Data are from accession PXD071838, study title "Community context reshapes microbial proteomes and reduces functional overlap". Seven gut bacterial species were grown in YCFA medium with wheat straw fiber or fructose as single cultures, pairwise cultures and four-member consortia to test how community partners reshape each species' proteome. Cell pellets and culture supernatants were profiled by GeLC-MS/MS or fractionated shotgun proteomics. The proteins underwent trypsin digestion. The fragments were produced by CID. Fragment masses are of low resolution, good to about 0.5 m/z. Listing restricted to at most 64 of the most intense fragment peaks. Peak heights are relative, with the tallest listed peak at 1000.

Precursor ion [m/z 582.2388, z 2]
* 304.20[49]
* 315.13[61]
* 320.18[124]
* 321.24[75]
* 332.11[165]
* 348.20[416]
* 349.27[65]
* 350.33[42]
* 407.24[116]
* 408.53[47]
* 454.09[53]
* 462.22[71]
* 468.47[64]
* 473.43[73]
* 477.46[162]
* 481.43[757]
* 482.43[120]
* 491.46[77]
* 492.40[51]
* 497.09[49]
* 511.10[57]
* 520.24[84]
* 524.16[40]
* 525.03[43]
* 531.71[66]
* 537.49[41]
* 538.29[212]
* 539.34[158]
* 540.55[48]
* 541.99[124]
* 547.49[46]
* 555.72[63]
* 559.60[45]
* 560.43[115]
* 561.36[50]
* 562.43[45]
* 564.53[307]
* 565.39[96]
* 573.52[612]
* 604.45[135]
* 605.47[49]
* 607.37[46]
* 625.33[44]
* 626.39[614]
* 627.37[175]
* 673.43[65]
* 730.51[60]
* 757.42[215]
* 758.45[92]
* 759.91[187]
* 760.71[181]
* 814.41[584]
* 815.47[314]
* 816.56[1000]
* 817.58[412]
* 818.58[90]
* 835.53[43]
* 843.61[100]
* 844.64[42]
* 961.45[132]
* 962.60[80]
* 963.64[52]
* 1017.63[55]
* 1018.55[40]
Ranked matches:
1. DSFGMSDNYK, probability 99%
Calculated monoisotopic mass: 1162.4601 Da
Precursor error: +2.5 ppm
Bond coverage: 5 of 9
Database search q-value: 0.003
Protein match: Type VII secretion protein EssC, C-terminal domain-containing protein (SAMN02745229_00377, A0A1M5SRS4)
Protein positions: 235-244
Neutral mass: 1162.463 Da
Order not fixed by the main ion series: D1-S2, D7-K10
Annotation:
* 332.11 = b3-H2O+
* 407.24 = b4+
* 481.43 = y8++
* 520.24 = b5-H2O+
* 538.29 = b5+
* 539.34 = y4+
* 573.52 = precursor-H2O++
* 607.37 = b6-H2O+
* 625.33 = b6+
* 626.39 = y5+
* 627.37 = y5+ isotope
* 757.42 = y6+
* 758.45 = y6+ isotope
* 814.41 = y7+
* 815.47 = y7+ isotope
* 961.45 = y8+
* 962.60 = y8+ isotope